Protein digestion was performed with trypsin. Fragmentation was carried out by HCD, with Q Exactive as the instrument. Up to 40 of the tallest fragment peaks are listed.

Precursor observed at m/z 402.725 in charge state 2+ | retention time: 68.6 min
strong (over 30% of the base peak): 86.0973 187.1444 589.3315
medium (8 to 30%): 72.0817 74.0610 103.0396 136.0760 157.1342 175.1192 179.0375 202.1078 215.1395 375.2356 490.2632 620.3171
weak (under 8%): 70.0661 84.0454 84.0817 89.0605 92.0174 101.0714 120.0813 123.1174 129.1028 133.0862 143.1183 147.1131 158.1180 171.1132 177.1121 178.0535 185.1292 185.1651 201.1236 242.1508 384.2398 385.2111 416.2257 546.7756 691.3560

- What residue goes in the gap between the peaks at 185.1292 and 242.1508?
  The gap comes to 57.0216. The residue that fits is glycine (G), residue mass 57.0215.

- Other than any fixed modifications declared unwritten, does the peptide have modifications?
  Negative.

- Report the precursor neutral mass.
  803.435 Da. Working: subtract the proton mass 1.00728 from the m/z, then multiply by 2.

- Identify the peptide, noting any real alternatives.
  1. LAGFGPSR: 99%

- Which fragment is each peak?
  175.1192 -> y1 +R, 416.2257 -> y4 +GPS, 620.3171 -> y6 +GF, 691.3560 -> y7 +A, 185.1292 -> b2 +LA, 242.1508 -> b3 +G, 157.1342 -> a2, 70.0661 -> immonium P, 86.0973 -> immonium L/I, 120.0813 -> immonium F

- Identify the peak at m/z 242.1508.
  The annotation at m/z 242.1508 is b3, which stands for the first 3 residues (LAG), charge 1+.

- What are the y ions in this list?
  y1, y4, y6 and y7.